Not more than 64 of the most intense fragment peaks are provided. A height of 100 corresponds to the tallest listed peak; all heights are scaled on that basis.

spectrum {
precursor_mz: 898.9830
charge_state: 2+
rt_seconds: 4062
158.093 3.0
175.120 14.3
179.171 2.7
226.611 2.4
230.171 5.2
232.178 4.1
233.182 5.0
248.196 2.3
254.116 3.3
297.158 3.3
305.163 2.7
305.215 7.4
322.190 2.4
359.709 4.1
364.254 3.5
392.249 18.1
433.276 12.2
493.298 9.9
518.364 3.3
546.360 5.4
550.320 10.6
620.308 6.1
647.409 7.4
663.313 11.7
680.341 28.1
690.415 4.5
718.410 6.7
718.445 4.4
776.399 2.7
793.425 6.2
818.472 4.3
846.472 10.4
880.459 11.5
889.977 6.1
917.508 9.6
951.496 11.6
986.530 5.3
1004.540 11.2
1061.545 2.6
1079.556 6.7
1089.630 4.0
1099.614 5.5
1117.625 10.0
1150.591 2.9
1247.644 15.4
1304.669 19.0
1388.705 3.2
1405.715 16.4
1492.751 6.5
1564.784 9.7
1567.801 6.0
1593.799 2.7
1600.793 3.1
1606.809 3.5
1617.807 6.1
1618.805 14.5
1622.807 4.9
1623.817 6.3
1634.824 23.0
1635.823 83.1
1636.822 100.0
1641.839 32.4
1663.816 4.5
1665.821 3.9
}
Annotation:
- 175.120: y1 +R
- 322.190: y2 +F
- 680.341: y6
- 793.425: y7 +L
- 880.459: y8 +S
- 951.496: y9 +A
- 1079.556: y10 +Q
- 1150.591: y11 +A
- 1247.644: y12 +P
- 1304.669: y13 +G
- 1405.715: y14 +T
- 392.249: b1 +(tmtpro)-S
- 493.298: b2 +T
- 550.320: b3 +G
- 718.410: b5 +PA
- 846.472: b6 +Q
- 917.508: b7 +A
- 1004.540: b8 +S
- 1117.625: b9 +L
- 158.093: y1-17
- 305.163: y2-17
- 663.313: y6-17
- 776.399: y7-17
- 1061.545: y10-18
- 986.530: b8-18
- 1099.614: b9-18
- 364.254: a1
- 690.415: a5
- 818.472: a6
- 1089.630: a9
- 889.977: precursor-18(2+)
- 297.158: int(PAQ)
- 305.215: whole tag
Top candidate: (tmtpro)-STGPAQASLPSSSFR - high
Elemental formula: C71[13C]7H126N20[15N]2O26
Calculated mass: 1795.9389 Da
Precursor error: +7.0 ppm
Intensity explained: 43%
Cleavages seen: 11 of 14
From protein: PR domain zinc finger protein 2 (Prdm2, A2A7B5)
Protein positions: 1529-1543
Protein's organism: Mus musculus
Order taken from the database: P10-S13

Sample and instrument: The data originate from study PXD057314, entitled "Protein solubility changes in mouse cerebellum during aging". In terms of species, the sample is from Mus musculus. Conditions of this sample: run type: fraction series; material: cerebellum; fraction: 64. Enzymatic digestion was performed using trypsin. The spectra come from Orbitrap Exploris 480, and fragmentation was by HCD.